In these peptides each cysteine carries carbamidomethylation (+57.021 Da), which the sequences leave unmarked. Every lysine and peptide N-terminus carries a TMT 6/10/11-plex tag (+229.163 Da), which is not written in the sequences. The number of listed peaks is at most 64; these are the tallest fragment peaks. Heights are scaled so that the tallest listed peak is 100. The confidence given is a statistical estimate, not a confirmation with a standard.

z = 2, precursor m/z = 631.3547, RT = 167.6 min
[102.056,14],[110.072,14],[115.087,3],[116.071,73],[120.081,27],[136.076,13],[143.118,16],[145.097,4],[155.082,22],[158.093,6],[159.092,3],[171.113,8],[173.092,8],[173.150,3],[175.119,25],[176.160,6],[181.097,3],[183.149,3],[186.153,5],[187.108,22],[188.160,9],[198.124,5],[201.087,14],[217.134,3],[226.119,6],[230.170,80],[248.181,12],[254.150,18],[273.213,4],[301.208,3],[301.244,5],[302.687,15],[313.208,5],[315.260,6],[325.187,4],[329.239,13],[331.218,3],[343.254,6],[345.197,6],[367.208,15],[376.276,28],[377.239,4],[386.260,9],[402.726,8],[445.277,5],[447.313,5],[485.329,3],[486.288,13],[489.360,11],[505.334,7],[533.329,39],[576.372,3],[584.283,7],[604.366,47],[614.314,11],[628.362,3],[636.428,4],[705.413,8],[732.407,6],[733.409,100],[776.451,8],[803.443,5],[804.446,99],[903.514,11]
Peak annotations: 116.071 = y1; 187.108 = y2; 329.239 = b1; 386.260 = b2; 533.329 = b3; 604.366 = b4; 733.409 = b5; 804.446 = b6; 903.514 = b7; 301.244 = a1; 505.334 = a3; 576.372 = a4; 705.413 = a5; 776.451 = a6; 143.118 = internal-AV-CO; 145.097 = internal-AT-CO; 155.082 = internal-AT-H2O; 171.113 = internal-AV; 173.092 = internal-AT; 201.087 = internal-AE; 102.056 = imm(E); 120.081 = imm(F); 230.170 = whole tag
Ranking: {"VGFAEAVATAP": "99%"}
Theoretical neutral mass: 1260.6917 Da | Backbone bonds with an ion: 9 of 10 | Stretches of unproven order: A8-T9

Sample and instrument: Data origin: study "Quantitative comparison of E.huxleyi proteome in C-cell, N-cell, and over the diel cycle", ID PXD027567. The sample derives from Emiliania huxleyi. Digestion enzyme: trypsin. For these measurements the instrument was Q Exactive HF and fragmentation was done by HCD.